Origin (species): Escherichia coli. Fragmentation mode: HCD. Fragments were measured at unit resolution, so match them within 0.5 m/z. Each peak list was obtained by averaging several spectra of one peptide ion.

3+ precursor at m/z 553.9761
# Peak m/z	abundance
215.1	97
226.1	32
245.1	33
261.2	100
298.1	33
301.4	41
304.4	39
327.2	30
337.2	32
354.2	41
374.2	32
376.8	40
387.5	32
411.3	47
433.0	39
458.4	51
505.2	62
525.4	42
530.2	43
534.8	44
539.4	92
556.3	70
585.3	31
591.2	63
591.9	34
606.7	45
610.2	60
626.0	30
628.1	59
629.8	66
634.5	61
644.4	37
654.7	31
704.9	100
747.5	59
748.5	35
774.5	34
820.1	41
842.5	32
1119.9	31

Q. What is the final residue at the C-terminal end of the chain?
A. K, lysine.

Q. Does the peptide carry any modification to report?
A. No, nothing to report.

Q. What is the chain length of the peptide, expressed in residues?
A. The peptide has 14 residues.

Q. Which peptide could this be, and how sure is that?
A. TLTIINWALEMINK 99%

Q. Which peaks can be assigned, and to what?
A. y2 = 261.2, y3 = 374.2, y4 = 505.2, y5 = 634.5, y6 = 747.5, b2 = 215.1, b7 = 842.5, y6 isotope = 748.5

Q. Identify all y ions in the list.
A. y2, y3, y4, y5 and y6.

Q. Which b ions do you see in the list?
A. b2 and b7.